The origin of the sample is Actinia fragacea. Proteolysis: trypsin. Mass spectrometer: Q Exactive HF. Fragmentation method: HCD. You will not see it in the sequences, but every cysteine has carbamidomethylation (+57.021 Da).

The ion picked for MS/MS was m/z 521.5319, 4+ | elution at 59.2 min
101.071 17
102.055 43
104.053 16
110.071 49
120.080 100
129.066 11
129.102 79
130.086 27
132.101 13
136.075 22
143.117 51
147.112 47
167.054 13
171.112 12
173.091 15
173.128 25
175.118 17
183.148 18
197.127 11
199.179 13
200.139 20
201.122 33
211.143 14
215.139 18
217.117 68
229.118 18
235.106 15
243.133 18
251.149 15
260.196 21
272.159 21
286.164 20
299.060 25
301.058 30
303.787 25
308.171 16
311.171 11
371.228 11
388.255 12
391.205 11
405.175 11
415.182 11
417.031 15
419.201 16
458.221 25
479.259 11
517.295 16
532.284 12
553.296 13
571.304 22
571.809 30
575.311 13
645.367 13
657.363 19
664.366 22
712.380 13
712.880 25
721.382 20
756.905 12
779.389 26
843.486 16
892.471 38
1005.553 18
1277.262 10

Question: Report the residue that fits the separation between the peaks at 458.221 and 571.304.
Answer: Between the peaks lies a gap of 113.083, matching leucine or isoleucine (L/I), for which the residue mass is 113.084.

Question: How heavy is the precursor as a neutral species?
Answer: By the relation M = (m/z − 1.00728) × 4, M is 2082.098 Da.

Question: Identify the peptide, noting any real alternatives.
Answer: AKEELAEGLHLIDFEQLK
Confidence in the match: 0.99

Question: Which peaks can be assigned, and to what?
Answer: {"y1": 147.112, "y2": 260.196, "y3": 388.255, "y4": 517.295, "y5": 664.366, "y6": 779.389, "y7": 892.471, "y8": 1005.553, "y9++": 571.809, "y12++": 721.382, "y13++": 756.905, "b2": 200.139, "b4": 458.221, "b5": 571.304, "y1-H2O": 129.102, "y1-NH3": 130.086, "y3-NH3": 371.228, "y12-H2O++": 712.380, "y12-NH3++": 712.880, "b3-H2O": 311.171, "b5-H2O": 553.296, "int. GLH": 308.171, "int. FEQ": 405.175, "int. HLID": 479.259, "imm. Q": 101.071, "imm. E": 102.055, "imm. H": 110.071, "imm. F": 120.080}